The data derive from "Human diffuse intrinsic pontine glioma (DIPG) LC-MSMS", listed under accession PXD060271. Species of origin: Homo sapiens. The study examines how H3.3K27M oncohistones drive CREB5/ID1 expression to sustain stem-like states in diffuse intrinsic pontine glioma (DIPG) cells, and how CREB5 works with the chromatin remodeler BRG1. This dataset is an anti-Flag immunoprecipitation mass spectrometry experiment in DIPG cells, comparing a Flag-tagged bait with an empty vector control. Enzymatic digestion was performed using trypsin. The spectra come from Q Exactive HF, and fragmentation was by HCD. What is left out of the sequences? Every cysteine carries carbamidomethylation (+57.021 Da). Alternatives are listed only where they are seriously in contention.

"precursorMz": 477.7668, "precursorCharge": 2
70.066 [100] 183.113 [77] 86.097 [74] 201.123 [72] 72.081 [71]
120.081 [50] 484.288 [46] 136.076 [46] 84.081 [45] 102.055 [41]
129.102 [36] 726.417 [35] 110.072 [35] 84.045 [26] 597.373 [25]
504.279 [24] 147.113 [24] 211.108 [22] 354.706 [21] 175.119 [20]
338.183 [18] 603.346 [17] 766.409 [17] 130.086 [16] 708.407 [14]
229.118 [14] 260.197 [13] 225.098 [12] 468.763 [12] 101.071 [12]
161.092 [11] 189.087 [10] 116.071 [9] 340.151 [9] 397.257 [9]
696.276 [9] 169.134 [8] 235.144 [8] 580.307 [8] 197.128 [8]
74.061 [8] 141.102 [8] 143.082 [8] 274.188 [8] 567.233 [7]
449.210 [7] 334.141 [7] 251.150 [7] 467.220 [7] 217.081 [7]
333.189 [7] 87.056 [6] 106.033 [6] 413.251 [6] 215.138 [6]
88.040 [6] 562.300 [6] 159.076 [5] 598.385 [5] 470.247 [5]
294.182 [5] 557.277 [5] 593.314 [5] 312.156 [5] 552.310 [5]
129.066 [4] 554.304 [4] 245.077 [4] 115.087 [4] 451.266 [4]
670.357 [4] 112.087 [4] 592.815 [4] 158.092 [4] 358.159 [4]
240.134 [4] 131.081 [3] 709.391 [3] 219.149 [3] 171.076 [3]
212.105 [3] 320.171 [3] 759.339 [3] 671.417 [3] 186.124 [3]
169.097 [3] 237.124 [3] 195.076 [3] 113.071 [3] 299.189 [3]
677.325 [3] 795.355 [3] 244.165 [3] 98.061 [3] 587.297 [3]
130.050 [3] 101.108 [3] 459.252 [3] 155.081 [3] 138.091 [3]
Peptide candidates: {"EVEISHLK": "99%"}
PTMs: none
Theoretical neutral mass: 953.5182 Da
Error: +0.9 ppm
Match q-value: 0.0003
Protein: Thyroid receptor-interacting protein 11 (TRIP11, Q15643)
Neutral mass: 953.519 Da
Fragment matches: imm. L/I 86.097 | a2 201.123 | imm. V 72.081 | y4 484.288 | imm. K-NH3 84.081 | a1 102.055 | y1-H2O 129.102 | y6 726.417 | imm. H 110.072 | imm. E-H2O 84.045 | y5 597.373 | y1 147.113 | b2-H2O 211.108 | y6-H2O^2+ 354.706 | int ISH 338.183 | y1-NH3 130.086 | y6-H2O 708.407 | b2 229.118 | y2 260.197 | int SH 225.098 | precursor-H2O^2+ 468.763 | b3-H2O 340.151 | y3 397.257 | int HL 251.150 | int ISHL 451.266 | b3 358.159 | y6-NH3 709.391 | int ISH-H2O 320.171 | y5^2+ 299.189 | b6-H2O 677.325 | imm. K 101.108